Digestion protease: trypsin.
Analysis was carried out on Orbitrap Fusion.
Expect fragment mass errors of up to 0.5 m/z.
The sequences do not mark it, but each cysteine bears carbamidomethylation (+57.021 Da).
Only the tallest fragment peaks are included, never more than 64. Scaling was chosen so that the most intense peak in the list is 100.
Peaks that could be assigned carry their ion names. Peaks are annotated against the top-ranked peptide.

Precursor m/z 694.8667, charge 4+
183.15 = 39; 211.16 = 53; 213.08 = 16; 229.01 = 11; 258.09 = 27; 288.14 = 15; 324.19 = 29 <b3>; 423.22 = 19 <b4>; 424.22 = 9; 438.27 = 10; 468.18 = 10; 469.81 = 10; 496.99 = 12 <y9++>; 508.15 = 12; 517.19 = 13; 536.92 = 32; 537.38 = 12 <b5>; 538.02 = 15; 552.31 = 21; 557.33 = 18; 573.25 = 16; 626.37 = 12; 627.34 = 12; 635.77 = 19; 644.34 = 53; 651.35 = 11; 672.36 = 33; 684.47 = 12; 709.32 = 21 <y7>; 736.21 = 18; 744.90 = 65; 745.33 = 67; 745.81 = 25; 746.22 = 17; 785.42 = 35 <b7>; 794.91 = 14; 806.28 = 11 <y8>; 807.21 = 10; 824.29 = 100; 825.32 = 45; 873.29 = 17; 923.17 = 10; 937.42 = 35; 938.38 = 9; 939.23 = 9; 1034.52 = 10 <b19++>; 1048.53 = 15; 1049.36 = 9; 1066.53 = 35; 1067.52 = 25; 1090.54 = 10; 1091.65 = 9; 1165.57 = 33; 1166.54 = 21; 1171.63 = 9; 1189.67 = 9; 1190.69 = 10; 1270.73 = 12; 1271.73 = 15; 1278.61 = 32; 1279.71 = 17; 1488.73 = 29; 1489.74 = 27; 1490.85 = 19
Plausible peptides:
#1 VSHVNFTGTTNGARIKTWPGGTGYVR (confidence 0.35)
Observed mass: 2775.438 Da